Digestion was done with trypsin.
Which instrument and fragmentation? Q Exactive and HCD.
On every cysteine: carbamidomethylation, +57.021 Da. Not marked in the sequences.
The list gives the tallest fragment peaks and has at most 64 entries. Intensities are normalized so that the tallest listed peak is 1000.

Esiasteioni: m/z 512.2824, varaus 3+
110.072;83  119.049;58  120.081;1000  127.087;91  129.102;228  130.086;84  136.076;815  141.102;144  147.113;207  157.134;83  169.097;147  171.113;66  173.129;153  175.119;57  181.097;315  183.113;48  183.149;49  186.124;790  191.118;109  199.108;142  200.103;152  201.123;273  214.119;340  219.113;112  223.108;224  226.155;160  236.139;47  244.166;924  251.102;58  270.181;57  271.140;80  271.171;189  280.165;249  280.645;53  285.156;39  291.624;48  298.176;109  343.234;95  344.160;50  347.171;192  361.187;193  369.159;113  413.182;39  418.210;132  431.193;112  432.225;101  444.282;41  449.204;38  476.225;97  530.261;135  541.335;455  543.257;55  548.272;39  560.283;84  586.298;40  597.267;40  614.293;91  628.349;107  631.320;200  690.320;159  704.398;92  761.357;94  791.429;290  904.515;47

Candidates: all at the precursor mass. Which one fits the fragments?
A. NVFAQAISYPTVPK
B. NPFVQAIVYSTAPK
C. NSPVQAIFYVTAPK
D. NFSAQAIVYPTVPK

Best fit: A

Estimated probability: 99%
Identified fragments: 120.081 is imm. F, 129.102 is y1-H2O, 130.086 is y1-NH3, 136.076 is imm. Y, 147.113 is y1, 171.113 is internal PT-CO, 173.129 is internal IS-CO, 181.097 is internal PT-H2O, 183.113 is internal IS-H2O, 186.124 is a2, 191.118 is internal FA-CO, 199.108 is internal PT, 200.103 is internal AQ, 201.123 is internal IS, 214.119 is b2, 219.113 is internal FA, 223.108 is internal SY-CO, 226.155 is y2-H2O, 244.166 is y2, 251.102 is internal SY, 271.140 is internal AQA, 271.171 is y5²⁺, 280.165 is internal PTV-H2O, 298.176 is internal PTV, 343.234 is y3, 344.160 is b3-NH3, 347.171 is internal FAQ, 361.187 is b3, 418.210 is internal FAQA, 432.225 is b4, 444.282 is y4, 449.204 is internal SYPT, 541.335 is y5, 543.257 is b5-NH3, 560.283 is b5, 614.293 is b6-NH3, 631.320 is b6, 704.398 is y6, 791.429 is y7, 904.515 is y8